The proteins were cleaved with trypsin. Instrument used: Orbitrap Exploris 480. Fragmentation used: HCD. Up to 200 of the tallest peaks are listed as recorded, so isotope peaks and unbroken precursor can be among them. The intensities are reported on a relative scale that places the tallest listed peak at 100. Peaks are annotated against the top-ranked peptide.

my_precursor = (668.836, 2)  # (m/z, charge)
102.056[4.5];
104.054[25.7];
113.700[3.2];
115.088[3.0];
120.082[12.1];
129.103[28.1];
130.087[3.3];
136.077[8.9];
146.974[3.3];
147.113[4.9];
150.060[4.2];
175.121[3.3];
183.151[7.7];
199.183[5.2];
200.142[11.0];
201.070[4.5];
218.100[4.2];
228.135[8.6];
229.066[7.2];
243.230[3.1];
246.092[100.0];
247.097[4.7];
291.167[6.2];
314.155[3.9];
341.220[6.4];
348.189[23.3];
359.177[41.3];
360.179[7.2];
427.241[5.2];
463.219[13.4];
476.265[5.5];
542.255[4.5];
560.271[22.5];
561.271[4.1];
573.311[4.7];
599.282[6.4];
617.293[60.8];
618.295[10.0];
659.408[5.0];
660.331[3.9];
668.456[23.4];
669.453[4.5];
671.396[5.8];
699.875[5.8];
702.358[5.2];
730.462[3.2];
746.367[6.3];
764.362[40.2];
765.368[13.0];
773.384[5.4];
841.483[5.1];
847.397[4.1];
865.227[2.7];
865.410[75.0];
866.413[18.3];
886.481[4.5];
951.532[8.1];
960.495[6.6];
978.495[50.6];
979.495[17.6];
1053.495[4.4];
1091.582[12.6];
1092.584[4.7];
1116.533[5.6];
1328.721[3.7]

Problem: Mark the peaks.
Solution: 104.054 = imm M | 120.082 = imm F | 129.103 = y1-H2O | 130.087 = y1-NH3 | 147.113 = y1 | 200.142 = int. NI-CO | 218.100 = a2 | 228.135 = int. NI | 229.066 = b2-NH3 | 246.092 = b2 | 247.097 = b2 isotope | 291.167 = y3 | 341.220 = int. NIL | 348.189 = y4 | 359.177 = b3 | 360.179 = b3 isotope | 463.219 = y5 | 542.255 = y6-H2O | 560.271 = y6 | 561.271 = y6 isotope | 573.311 = b5 | 599.282 = y7-H2O | 617.293 = y7 | 618.295 = y7 isotope | 764.362 = y8 | 765.368 = y8 isotope | 847.397 = y9-H2O | 865.410 = y9 | 866.413 = y9 isotope | 978.495 = y10 | 979.495 = y10 isotope | 1091.582 = y11 | 1092.584 = y11 isotope

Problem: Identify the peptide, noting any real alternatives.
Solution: MNILTFGPN[Deamidated]GSGK
Assignment confidence: 0.99
Alternative assignments: none in contention